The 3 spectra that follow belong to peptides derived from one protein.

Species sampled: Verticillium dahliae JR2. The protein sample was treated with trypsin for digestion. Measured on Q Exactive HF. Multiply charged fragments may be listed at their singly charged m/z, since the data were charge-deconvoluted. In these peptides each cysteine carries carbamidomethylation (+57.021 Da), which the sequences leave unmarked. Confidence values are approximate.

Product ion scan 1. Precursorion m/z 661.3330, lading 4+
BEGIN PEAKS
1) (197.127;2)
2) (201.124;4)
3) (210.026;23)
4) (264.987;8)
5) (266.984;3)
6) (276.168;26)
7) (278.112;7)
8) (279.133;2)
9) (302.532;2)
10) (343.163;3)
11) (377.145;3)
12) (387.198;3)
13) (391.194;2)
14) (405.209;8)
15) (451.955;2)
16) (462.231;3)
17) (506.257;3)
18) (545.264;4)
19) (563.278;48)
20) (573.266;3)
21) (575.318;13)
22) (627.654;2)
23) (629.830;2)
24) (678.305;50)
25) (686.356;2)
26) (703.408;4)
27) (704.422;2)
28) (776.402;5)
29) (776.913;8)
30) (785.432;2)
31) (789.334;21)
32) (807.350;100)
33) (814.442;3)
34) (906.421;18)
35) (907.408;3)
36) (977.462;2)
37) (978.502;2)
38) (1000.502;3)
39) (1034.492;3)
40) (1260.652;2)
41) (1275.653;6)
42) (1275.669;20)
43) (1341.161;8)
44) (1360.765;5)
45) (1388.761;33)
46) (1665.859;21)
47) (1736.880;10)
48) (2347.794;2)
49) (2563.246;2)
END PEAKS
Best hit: FKDALKPVFNDLYNAVEDGTETR (very strong)
Identified fragments: 197.127 int(PV), 276.168 b2+, 278.112 int(YN), 343.163 int(NDL), 377.145 int(FND), 387.198 y3-H2O+, 391.194 b3+, 405.209 y3+, 462.231 b4+, 506.257 y4+, 545.264 y5-H2O+, 563.278 y5+, 573.266 int(PVFND), 575.318 b5+, 629.830 b11-NH3++, 678.305 y6+, 686.356 b12-NH3++, 703.408 b6+, 776.402 b13++, 789.334 y7-H2O+, 807.350 y7+, 906.421 y8+, 977.462 y9+, 1034.492 y18++, 1275.669 b11+, 1360.765 a12+, 1388.761 b12+, 1665.859 b14+, 1736.880 b15+

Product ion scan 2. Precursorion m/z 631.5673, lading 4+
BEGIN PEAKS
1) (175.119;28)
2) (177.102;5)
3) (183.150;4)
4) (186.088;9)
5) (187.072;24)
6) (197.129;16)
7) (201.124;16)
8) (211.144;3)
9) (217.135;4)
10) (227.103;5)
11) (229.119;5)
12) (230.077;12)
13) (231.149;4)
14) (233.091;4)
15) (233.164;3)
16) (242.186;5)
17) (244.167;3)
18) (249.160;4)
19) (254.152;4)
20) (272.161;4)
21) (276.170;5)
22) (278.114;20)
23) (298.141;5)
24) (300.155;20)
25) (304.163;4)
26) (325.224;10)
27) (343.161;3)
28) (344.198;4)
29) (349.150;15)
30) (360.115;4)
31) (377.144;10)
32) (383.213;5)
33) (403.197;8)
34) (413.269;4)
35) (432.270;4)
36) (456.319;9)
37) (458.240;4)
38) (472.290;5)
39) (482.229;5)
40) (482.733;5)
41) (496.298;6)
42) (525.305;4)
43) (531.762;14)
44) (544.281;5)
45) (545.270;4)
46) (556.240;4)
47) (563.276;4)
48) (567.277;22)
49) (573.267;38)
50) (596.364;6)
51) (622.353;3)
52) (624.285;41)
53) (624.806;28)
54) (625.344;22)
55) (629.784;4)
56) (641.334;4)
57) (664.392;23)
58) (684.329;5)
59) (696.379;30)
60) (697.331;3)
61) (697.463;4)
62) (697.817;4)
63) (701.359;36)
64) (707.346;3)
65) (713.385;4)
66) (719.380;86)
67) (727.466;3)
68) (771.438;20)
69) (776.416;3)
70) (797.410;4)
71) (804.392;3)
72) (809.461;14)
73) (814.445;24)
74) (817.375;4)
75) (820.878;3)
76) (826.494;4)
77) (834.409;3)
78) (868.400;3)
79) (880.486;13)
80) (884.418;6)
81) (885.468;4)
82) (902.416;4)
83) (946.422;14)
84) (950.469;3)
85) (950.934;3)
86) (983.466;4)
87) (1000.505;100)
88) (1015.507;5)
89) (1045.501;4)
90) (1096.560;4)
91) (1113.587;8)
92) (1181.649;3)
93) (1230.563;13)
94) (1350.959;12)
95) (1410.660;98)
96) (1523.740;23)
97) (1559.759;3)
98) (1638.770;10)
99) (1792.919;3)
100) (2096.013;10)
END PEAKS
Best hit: DALKPVFNDLYNAVEDGTETRR (very strong)
Identified fragments: 175.119 y1+, 186.088 int(NA), 187.072 b2+, 197.129 int(PV), 201.124 int(DL-CO), 229.119 int(DL), 230.077 int(ND), 242.186 int(LK), 254.152 b5-H2O++, 272.161 a3+, 278.114 int(YN), 300.155 b3+, 325.224 int(KPV), 343.161 int(NDL), 344.198 int(PVF), 349.150 int(YNA), 377.144 int(FND), 432.270 y3+, 458.240 int(PVFN), 472.290 int(KPVF), 482.229 y8++, 482.733 y8++ 13C, 525.305 b5+, 531.762 y9++, 544.281 y4-NH3+, 567.277 y10++, 573.267 int(PVFND), 697.331 y12-NH3++, 701.359 y6-H2O+, 719.380 y6+, 771.438 b7+, 817.375 y7-NH3+, 834.409 y7+, 868.400 y15-NH3++, 885.468 b8+, 946.422 y8-NH3+, 983.466 b9-NH3+, 1000.505 b9+, 1045.501 y9-NH3+, 1096.560 b10-NH3+, 1113.587 b10+, 1230.563 y11-NH3+, 1410.660 y12+, 1523.740 y13+, 1638.770 y14+, 2096.013 y18+

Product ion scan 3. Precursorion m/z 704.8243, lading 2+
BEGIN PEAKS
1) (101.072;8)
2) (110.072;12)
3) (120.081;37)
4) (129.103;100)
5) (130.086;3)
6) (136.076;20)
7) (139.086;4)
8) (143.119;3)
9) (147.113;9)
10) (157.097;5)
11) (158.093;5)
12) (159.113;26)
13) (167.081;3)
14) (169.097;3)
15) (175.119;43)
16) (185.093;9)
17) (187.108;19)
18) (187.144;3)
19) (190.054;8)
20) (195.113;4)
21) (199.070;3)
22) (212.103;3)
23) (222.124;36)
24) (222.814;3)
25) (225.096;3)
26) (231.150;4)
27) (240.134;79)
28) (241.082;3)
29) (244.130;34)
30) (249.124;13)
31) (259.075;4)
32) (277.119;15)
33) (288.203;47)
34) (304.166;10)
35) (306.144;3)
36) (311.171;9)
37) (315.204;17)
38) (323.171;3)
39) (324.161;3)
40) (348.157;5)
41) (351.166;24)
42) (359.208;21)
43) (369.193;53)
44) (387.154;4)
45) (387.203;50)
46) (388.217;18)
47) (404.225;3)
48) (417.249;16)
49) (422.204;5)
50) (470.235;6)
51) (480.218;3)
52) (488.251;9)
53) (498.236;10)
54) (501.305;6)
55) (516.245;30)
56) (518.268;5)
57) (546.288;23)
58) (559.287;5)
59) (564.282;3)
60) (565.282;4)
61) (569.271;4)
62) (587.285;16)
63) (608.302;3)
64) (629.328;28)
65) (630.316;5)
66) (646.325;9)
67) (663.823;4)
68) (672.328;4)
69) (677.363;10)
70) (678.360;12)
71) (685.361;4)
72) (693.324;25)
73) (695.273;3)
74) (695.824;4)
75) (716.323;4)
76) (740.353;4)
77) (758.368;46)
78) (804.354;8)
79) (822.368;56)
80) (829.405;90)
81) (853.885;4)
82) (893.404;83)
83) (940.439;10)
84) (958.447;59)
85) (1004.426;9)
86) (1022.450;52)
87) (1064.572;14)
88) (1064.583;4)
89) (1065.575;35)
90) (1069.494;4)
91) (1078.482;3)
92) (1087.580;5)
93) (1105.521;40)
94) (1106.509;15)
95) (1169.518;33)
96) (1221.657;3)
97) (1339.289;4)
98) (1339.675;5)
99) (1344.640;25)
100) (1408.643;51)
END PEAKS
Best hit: [-17.0265]-QKFEAEM[+15.9949]EEIR (very strong)
Identified fragments: 101.072 immonium Q, 120.081 immonium F, 158.093 y1-NH3+, 175.119 y1+, 222.124 b2-H2O+, 240.134 b2+, 249.124 int(FE-CO), 277.119 int(FE), 288.203 y2+, 348.157 int(FEA), 359.208 a3+, 369.193 b3-H2O+, 387.203 b3+, 417.249 y3+, 488.251 a4+, 498.236 b4-H2O+, 516.245 b4+, 546.288 y4+, 559.287 a5+, 569.271 b5-H2O+, 587.285 b5+, 629.328 y5-CH4SO+, 693.324 y5+, 695.824 precursor-H2O++, 716.323 b6+, 758.368 y6-CH4SO+, 804.354 y6-H2O+, 822.368 y6+, 829.405 y7-CH4SO+, 893.404 y7+, 958.447 y8-CH4SO+, 1022.450 y8+, 1105.521 y9-CH4SO+, 1169.518 y9+, 1408.643 precursor+

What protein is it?
Ketol-acid reductoisomerase, mitochondrial (BJF96_g7234, A0A2J8BXJ1).

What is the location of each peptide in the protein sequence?
FKDALKPVFNDLYNAVEDGTETR (338-360), DALKPVFNDLYNAVEDGTETRR (340-361), QKFEAEMEEIR (373-383).

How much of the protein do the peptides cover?
9% of the sequence (35 out of 403 residues).